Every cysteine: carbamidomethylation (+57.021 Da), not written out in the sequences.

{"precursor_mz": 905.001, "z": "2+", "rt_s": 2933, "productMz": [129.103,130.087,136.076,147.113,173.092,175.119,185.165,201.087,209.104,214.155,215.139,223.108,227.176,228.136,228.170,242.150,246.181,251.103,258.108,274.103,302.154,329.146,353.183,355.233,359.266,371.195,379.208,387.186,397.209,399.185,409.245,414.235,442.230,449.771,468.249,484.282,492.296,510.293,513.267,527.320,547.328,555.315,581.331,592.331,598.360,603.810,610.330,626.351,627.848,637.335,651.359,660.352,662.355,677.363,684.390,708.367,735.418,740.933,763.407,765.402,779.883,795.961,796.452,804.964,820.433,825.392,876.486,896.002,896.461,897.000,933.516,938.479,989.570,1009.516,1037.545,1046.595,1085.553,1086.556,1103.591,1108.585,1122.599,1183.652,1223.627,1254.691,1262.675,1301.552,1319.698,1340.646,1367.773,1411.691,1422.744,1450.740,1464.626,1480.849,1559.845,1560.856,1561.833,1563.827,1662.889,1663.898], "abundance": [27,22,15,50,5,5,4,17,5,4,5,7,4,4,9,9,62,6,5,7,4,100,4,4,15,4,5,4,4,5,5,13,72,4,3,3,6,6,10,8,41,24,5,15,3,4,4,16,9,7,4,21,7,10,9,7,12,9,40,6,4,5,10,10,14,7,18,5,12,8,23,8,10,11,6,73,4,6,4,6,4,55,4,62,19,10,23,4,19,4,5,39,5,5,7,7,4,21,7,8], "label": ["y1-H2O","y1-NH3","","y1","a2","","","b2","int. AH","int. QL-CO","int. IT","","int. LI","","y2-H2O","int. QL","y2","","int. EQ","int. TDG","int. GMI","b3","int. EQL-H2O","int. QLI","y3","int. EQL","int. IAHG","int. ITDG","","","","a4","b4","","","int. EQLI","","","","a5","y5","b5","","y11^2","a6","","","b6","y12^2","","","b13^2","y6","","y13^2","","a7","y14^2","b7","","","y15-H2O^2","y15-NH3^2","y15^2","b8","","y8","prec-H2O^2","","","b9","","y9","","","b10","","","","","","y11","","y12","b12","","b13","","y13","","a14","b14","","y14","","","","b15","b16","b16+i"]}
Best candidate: AEQLIAHGIITDGMIVK
ID confidence: 99%
Modifications: none | Chemical formula: C80H137N21O24S | Monoisotopic mass: 1807.9866 Da | Bonds covered: 15 of 16 | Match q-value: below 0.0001 | Protein match: Acetylglutamate kinase (argB, Q7MYD7) | Location: 200-216 | Observed mass: 1807.987 Da

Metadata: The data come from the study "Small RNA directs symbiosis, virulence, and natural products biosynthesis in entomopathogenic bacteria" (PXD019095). Sample origin: Photorhabdus laumondii. Proteins were digested with trypsin. Tandem mass spectra were obtained on Q Exactive.